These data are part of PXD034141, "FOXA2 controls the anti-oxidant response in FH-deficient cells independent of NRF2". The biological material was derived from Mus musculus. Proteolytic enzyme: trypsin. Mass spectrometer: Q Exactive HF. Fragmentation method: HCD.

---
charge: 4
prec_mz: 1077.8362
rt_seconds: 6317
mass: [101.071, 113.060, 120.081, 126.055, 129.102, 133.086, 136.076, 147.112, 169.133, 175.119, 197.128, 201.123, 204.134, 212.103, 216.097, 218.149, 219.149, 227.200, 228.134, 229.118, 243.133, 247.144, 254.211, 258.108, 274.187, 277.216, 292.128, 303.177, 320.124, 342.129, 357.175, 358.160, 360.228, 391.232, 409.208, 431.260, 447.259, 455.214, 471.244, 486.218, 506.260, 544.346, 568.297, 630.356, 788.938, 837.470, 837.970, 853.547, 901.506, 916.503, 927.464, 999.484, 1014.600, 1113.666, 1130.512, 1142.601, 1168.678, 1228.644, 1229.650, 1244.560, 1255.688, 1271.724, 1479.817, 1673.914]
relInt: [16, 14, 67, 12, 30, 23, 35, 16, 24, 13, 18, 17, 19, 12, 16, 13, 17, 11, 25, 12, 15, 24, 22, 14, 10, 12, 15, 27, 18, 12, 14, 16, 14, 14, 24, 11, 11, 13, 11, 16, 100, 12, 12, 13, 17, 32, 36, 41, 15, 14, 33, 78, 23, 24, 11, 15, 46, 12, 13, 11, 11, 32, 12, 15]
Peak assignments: 147.112 = y1; 204.134 = y2; 431.260 = y4; 544.346 = y5; 853.547 = y8; 1168.678 = y11; 1479.817 = y14; 788.938 = y15++; 1673.914 = y16; 837.470 = y16++; 247.144 = b2; 360.228 = b3; 447.259 = b4; 1142.601 = b10; 1255.688 = b11; 129.102 = y1-H2O; 219.149 = a2; 357.175 = internal VQE; 358.160 = internal DLE; 391.232 = internal VPPP; 409.208 = internal PPVD; 455.214 = internal PDLE; 471.244 = internal DLEL; 486.218 = internal QELD; 506.260 = internal PPPVD; 568.297 = internal PDLEL; 101.071 = immonium Q; 120.081 = immonium F; 837.970 = y16++ 13C
Proposed peptide: VFLSPDLELQLQNVVQELDLEIVPPPVDPSMPVILNIGK
Reliability: fairly confident
PTMs: none
Formula: C198H323N45O59S
Error: -5.1 ppm
Bonds covered: 14 of 38
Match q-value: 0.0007
Taxon: Mus musculus
Precursor neutral mass: 4307.316 Da
Order not fixed by the main ion series: V1-F2, P5-Q10, Q12-V23, P26-D28, P29-M31, P32-I34, N36-I37